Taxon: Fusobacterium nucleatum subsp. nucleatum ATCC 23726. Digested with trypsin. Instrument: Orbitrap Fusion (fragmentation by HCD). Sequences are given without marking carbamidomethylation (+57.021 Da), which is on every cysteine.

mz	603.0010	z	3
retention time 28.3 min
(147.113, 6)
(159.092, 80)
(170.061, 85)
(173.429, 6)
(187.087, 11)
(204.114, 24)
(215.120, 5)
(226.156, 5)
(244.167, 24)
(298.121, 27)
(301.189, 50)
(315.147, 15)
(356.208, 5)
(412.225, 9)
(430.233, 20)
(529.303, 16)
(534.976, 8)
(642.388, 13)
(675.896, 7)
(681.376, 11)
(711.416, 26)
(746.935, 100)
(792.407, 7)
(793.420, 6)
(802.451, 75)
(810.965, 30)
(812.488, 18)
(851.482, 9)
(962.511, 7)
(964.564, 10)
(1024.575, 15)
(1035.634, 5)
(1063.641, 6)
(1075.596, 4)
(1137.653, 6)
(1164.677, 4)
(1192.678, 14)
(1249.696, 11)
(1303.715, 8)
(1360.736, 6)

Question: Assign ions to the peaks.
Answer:
y1 +K: 147.113
y2 +P: 244.167
y3 +G: 301.189
y4 +E: 430.233
y5 +V: 529.303
y6 +I: 642.388
y8 +AV: 812.488
y10 +PD: 1024.575
y11 +L: 1137.653
y13++ +GR: 675.896
y14++ +A: 711.416
y15++ +A: 746.935
y16++ +Q: 810.965
b2 +WQ: 315.147
y2-H2O: 226.156
y4-H2O: 412.225
y16-NH3++: 802.451
b2-NH3: 298.121
b13-NH3: 1360.736
int AAGR: 356.208
immonium W: 159.092

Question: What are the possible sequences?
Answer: WQAAGRLPDAVIVEGPK (99%)

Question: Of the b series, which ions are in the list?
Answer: b2.